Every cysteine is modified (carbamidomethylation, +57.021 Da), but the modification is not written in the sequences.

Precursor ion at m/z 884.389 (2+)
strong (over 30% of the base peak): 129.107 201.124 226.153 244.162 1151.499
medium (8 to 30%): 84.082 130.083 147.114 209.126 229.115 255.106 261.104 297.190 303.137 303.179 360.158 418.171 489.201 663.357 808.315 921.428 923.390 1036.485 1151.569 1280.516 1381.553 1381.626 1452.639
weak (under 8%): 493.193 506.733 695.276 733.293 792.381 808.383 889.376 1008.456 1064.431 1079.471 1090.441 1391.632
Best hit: DIMEYRDLDEEDPK 0.99
Elemental formula: C74H114N18O30S; Matched intensity: 51%; Backbone bonds with an ion: 8 of 13; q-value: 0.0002; Protein: Succinate--CoA ligase [ADP-forming] subunit beta (sucC, P80886); Residues: 228-241; Order not fixed by the main ion series: D1-I2, Y5-D7, E10-D12
Fragment annotation:
y1: 147.114
y2: 244.162
b2: 229.115
b3: 360.158
b4: 489.201
b7: 923.390
b8: 1036.485
b9: 1151.499
y2-H2O: 226.153
a2: 201.124

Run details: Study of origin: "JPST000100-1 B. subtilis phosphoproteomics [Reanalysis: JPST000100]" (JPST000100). The sample analysed here came from Bacillus subtilis. Conditions of this sample: extract: phosphopeptide enrichment. Protease used: trypsin. The data come from TripleTOF 5600.